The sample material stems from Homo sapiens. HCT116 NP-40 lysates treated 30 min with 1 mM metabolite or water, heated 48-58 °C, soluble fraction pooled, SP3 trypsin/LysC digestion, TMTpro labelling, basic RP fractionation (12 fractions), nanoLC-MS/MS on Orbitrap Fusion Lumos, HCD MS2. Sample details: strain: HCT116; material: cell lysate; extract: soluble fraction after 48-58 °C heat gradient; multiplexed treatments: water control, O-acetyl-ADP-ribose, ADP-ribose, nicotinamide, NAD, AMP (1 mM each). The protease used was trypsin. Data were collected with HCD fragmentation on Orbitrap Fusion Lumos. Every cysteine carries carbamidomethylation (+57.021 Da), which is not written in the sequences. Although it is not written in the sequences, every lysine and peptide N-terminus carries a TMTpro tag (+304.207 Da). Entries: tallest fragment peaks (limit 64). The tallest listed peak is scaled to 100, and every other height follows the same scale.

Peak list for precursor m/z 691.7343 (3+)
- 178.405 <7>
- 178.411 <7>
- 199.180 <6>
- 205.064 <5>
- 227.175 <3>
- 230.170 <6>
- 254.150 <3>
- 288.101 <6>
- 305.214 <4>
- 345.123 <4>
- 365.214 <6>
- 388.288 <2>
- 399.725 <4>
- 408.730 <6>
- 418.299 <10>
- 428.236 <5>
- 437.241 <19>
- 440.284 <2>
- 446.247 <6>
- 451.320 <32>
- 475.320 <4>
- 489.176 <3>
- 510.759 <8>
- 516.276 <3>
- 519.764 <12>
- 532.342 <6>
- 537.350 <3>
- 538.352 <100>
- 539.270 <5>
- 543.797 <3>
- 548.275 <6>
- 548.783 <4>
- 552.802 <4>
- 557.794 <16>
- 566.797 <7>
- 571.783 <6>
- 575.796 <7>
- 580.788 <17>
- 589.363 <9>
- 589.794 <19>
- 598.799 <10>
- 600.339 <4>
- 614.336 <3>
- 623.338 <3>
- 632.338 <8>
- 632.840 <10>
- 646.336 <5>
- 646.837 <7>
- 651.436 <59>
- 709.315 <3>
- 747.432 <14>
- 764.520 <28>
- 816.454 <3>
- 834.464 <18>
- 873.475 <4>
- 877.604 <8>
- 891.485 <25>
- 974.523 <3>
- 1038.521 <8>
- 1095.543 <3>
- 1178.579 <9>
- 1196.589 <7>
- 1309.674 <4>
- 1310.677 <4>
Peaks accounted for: 451.320 y1, 538.352 y2, 651.436 y3, 764.520 y4, 877.604 y5, 418.299 b1, 475.320 b2, 532.342 b3, 589.363 b4, 747.432 b6, 834.464 b7, 891.485 b8, 1038.521 b9, 1095.543 b10, 1196.589 b11, 1309.674 b12, 816.454 b7-H2O, 873.475 b8-H2O, 974.523 b9-CH4SO, 1178.579 b11-H2O, 199.180 int(LL-CO), 205.064 int(GM[Oxidation]), 227.175 int(LL), 305.214 tag ion, 1310.677 b12+i
Proposed peptide: LGGGTGSGM[Oxidation]GTLLISK
Reliability: 50%
Competing matches: LGGGTGSGM[Oxidation]GTLLLSK 50%